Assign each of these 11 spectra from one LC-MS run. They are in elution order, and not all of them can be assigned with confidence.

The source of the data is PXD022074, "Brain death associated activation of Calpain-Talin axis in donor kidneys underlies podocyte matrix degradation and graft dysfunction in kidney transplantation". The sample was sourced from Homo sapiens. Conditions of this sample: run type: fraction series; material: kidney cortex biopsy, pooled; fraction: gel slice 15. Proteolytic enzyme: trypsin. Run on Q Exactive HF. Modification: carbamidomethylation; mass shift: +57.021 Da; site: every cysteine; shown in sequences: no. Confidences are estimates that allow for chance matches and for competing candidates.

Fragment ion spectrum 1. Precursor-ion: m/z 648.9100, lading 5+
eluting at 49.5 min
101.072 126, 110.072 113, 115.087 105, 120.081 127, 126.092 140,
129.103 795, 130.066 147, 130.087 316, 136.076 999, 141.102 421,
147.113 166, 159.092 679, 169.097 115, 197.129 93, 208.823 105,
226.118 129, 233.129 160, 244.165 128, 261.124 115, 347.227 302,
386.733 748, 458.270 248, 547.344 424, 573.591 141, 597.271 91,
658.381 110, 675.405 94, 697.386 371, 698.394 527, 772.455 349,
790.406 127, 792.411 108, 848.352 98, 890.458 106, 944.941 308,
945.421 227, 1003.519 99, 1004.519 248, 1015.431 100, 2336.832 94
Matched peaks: 101.072 immonium Q; 110.072 immonium H; 120.081 immonium F; 129.103 y(1)-18; 130.087 y(1)-17; 136.076 immonium Y; 141.102 a(2); 147.113 y(1); 159.092 immonium W; 169.097 b(2); 226.118 internal PQ; 233.129 internal PY-28; 261.124 internal PY; 347.227 y(3); 386.733 y(7)(2+); 547.344 y(5); 597.271 b(15)(3+); 658.381 y(6)-17; 675.405 y(6); 772.455 y(7); 944.941 b(16)(2+)
Candidate peptides:
1. APYYNYKDPAGHFHQVWYDN(deam)PQSISLK at M+1 (toss-up, 45%)
2. APYYNYKDPAGHFHQVWYDNPQSISLK at M+2 (long shot, 25%)
3. APYYN(deam)YKDPAGHFHQVWYDNPQSISLK at M+1 (long shot, 10%)
4. anything else (long shot, 20%)
The 1 Da shift has two readings: isotope or deamidation.

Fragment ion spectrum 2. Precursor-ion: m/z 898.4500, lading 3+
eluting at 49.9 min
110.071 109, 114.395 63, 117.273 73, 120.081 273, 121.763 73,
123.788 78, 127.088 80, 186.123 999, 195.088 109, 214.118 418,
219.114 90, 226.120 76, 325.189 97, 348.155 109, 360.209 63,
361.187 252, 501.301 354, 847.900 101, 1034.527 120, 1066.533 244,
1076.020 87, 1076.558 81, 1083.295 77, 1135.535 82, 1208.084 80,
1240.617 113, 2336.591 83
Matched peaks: 110.071 immonium H; 120.081 immonium F; 186.123 a(2); 214.118 b(2); 219.114 internal FA; 226.120 internal PQ; 348.155 internal FAE; 361.187 b(3); 501.301 y(5); 847.900 y(15)(2+); 1034.527 y(19)-64(2+); 1066.533 y(19)(2+)
Candidate peptides:
1. NVFAEPQVLHNGLVM(ox)EMEHPTVGK at M+1 (long shot, 35%)
2. NVFAEPQVLHNGLVMEM(ox)EHPTVGK at M+1 (long shot, 25%)
3. anything else (toss-up, 40%)
Same sequence; the site is what is uncertain.

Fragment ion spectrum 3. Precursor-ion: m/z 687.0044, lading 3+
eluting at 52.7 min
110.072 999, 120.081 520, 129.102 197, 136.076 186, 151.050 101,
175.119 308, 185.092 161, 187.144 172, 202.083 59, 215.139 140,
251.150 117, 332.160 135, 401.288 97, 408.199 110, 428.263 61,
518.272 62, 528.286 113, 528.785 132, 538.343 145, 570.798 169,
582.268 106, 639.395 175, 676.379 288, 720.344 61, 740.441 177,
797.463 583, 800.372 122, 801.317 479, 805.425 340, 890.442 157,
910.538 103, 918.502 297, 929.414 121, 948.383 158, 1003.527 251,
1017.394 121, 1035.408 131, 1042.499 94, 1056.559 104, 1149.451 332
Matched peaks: 110.072 immonium H; 120.081 immonium F; 136.076 immonium Y; 175.119 y(1); 202.083 internal SN; 251.150 internal HL; 401.288 y(3); 538.343 y(4); 639.395 y(5); 740.441 y(6); 797.463 y(7); 801.317 b(7); 910.538 y(8); 948.383 b(8); 1017.394 b(9)-18; 1035.408 b(9); 1149.451 b(10)
Candidate peptides:
1. AGSRYEDFSNLGTTHLLR with a sodium ion in place of a proton (+21.982 Da); the site is not settled (very likely, 90%)

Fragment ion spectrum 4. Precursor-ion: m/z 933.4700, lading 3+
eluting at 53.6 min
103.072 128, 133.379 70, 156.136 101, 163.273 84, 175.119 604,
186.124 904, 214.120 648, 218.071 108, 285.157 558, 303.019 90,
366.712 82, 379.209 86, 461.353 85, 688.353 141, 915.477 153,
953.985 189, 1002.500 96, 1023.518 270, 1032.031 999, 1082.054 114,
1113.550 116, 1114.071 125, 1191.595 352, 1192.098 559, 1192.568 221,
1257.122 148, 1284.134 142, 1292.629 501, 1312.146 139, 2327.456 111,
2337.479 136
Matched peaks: 175.119 y(1); 186.124 a(2); 214.120 b(2); 285.157 b(3); 1023.518 y(17)-17(2+); 1032.031 y(17)(2+); 1191.595 y(20)(2+); 1192.098 y(20)(2+) iso1; 1257.122 y(21)(2+); 1284.134 y(22)-17(2+); 1292.629 y(22)(2+); 1312.146 b(23)(2+)
Candidate peptides:
1. NVAMGYVPCEYSRPGTMLLVEVRR at M+1 (toss-up, 60%)
2. anything else (toss-up, 40%)

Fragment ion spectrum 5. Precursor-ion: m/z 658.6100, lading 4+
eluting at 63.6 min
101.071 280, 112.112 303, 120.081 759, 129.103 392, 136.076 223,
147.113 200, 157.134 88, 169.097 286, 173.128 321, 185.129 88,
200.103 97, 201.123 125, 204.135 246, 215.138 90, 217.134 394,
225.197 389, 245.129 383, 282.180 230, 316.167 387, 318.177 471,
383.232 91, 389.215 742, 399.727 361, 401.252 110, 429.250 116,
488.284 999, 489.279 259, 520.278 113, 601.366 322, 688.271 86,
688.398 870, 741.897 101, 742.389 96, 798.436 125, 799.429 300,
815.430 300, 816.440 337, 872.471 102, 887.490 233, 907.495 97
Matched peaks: 101.071 immonium Q; 120.081 immonium F; 129.103 y(1)-18; 147.113 y(1); 157.134 internal AL-28; 169.097 internal PA; 173.128 internal LS-28; 185.129 internal AL; 200.103 internal AQ; 201.123 internal LS; 204.135 y(2); 215.138 internal LT; 217.134 a(2); 245.129 b(2); 282.180 internal PAL; 316.167 b(3); 318.177 y(3); 383.232 internal PALT; 389.215 y(4); 399.727 y(8)-18(2+); 401.252 a(4); 429.250 b(4); 488.284 y(5); 601.366 y(6); 688.398 y(7); 741.897 b(13)-18(2+); 742.389 b(13)-17(2+); 799.429 y(8)-17; 815.430 b(14)(2+); 887.490 y(9); 907.495 b(16)(2+)
Candidate peptides:
1. FPALTQEQKKELSEIAQSIVANGK at M+2 (near certain, 98%)
Explained intensity: 83%

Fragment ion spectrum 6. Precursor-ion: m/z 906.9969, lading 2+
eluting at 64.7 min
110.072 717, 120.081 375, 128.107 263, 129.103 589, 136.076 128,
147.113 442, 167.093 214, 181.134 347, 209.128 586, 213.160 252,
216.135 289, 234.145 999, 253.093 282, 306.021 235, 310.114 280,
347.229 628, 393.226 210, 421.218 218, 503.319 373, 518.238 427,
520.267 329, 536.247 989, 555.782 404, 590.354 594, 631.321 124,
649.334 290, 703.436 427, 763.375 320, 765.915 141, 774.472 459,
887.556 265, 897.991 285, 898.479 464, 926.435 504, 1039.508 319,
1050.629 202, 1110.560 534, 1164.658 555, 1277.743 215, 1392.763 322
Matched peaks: 110.072 immonium H; 128.107 a(1); 129.103 y(1)-18; 136.076 immonium Y; 147.113 y(1); 209.128 b(2)-18; 213.160 internal VL; 216.135 y(2)-18; 234.145 y(2); 253.093 internal HD; 310.114 internal GHD; 347.229 y(3); 393.226 a(4); 421.218 b(4); 503.319 y(5); 518.238 b(5)-18; 520.267 b(9)(2+); 536.247 b(5); 555.782 b(10)(2+); 590.354 y(6); 631.321 b(6)-18; 649.334 b(6); 703.436 y(7); 763.375 b(7); 774.472 y(8); 887.556 y(9); 897.991 precursor-18(2+); 898.479 precursor-17(2+); 926.435 b(8); 1039.508 b(9); 1050.629 y(10); 1110.560 b(10); 1164.658 y(11); 1277.743 y(12); 1392.763 y(13)
Candidate peptides:
1. (ac)-LAGHDINYLALSGVLSK (likely, 80%)
2. anything else (long shot, 20%)

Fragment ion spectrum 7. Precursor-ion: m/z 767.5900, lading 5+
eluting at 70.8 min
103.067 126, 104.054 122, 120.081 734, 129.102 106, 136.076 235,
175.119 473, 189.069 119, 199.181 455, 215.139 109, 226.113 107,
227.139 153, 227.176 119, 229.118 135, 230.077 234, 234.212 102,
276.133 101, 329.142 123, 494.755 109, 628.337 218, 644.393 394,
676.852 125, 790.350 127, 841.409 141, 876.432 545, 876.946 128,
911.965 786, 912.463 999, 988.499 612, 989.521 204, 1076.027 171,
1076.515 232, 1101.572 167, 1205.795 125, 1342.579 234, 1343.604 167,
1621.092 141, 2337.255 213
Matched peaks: 104.054 immonium M; 120.081 immonium F; 175.119 y(1); 189.069 b(2); 199.181 internal IL-28; 227.176 internal IL; 229.118 internal ID; 230.077 internal DN; 329.142 internal DNV; 494.755 y(8)(2+); 644.393 y(5); 676.852 y(11)(2+); 876.432 y(15)(2+); 911.965 y(16)(2+); 912.463 y(16)(2+) iso1; 988.499 y(8); 1076.027 y(19)(2+); 1076.515 b(20)(2+); 1101.572 y(9); 1342.579 b(12)
Candidate peptides:
1. MGIDSSDKVDFFILLDNVAAEQAHNLPSCPMLKR at M+2 (likely, 80%)
2. MGIDSSDKVDFFILLDN(deam)VAAEQAHNLPSCPMLKR at M+1 (long shot, 10%)
The 1 Da shift has two readings: isotope or deamidation.

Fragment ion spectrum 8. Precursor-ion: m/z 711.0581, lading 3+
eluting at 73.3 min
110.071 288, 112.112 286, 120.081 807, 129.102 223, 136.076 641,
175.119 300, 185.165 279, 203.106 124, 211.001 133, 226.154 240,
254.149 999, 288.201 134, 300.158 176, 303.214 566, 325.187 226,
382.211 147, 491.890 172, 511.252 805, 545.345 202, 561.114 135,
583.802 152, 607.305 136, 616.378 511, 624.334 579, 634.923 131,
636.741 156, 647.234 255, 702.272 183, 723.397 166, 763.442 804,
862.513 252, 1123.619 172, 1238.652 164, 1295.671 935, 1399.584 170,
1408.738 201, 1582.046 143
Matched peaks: 112.112 a(1); 120.081 immonium F; 175.119 y(1); 226.154 a(2); 254.149 b(2); 300.158 internal GEI; 303.214 y(2); 325.187 b(3); 382.211 b(4); 511.252 b(5); 545.345 y(4); 607.305 b(6)-17; 616.378 y(5); 624.334 b(6); 723.397 b(7); 763.442 y(6); 862.513 y(7); 1123.619 y(10); 1238.652 y(11); 1295.671 y(12); 1408.738 y(13)
Candidate peptides:
1. (+26)-LNAGEIVIGDGGFVFALEKR (very likely, 90%)
Precursor error: +2.4 ppm; Explained intensity: 72%

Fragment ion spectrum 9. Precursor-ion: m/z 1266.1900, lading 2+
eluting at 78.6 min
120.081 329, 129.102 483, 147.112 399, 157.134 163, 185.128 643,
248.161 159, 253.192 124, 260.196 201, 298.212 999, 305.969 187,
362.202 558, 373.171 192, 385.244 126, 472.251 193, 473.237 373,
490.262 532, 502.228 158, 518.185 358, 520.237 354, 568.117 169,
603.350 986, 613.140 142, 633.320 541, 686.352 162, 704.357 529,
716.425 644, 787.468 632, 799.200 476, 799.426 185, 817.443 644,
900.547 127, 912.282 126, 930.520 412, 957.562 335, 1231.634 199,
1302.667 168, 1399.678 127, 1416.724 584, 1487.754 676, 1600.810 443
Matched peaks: 120.081 immonium F; 129.102 y(1)-18; 147.112 y(1); 157.134 a(2); 185.128 b(2); 248.161 y(2); 298.212 b(3); 362.202 y(3); 373.171 internal LSGD; 385.244 internal AILS; 472.251 y(4)-18; 473.237 y(4)-17; 490.262 y(4); 603.350 y(5); 716.425 y(6); 787.468 y(7); 799.426 b(8)-18; 817.443 b(8); 900.547 y(8); 930.520 b(9); 957.562 y(9); 1231.634 y(11); 1302.667 y(12); 1399.678 y(13)-17; 1416.724 y(13); 1487.754 y(14)
Candidate peptides:
1. IAILSGDFLLANACNGLALLQNTK at M+1 (near certain, 99%)
Explained intensity: 73%

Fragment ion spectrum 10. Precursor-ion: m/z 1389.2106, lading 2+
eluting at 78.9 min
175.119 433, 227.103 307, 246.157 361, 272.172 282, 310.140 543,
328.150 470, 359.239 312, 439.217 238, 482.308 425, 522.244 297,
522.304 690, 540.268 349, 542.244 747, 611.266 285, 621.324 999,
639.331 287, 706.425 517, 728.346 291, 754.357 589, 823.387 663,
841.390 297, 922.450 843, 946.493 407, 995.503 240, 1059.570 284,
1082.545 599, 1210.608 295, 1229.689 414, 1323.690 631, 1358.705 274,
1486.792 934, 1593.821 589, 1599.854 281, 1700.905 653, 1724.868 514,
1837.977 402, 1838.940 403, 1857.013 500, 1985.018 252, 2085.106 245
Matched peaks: 175.119 y(1); 227.103 internal PE; 246.157 y(2); 310.140 internal PET-18; 328.150 internal PET; 359.239 y(3); 439.217 b(4); 522.304 y(4); 540.268 b(5); 542.244 internal PETVD; 621.324 b(6)-18; 639.331 b(6); 706.425 y(6); 754.357 b(7); 823.387 b(8)-18; 841.390 b(8); 922.450 b(9)-18; 995.503 y(9); 1082.545 y(10); 1210.608 y(11); 1323.690 y(12); 1593.821 y(15); 1724.868 y(16); 1837.977 y(17)
Candidate peptides:
1. (+26)-VSPETVDSVIMGNVLQSSSDAIYLAR (very likely, 90%)
Precursor error: +4.1 ppm; Explained intensity: 66%

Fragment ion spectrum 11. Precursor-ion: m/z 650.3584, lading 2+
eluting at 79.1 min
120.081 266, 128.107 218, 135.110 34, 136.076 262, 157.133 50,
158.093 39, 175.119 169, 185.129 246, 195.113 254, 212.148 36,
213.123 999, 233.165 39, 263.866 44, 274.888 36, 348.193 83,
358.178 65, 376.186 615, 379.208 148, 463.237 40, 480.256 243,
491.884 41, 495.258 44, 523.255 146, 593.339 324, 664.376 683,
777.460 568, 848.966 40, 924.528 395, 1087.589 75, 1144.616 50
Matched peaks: 120.081 immonium F; 128.107 a(1); 136.076 immonium Y; 158.093 y(1)-17; 175.119 y(1); 185.129 a(2); 195.113 b(2)-18; 213.123 b(2); 348.193 a(3); 358.178 b(3)-18; 376.186 b(3); 379.208 y(3); 480.256 y(4); 495.258 a(4); 523.255 b(4); 593.339 y(5); 664.376 y(6); 777.460 y(7); 924.528 y(8); 1087.589 y(9); 1144.616 y(10)
Candidate peptides:
1. (ac)-LGYFLALTGFR (very likely, 90%)
Precursor error: -0.0 ppm; Explained intensity: 94%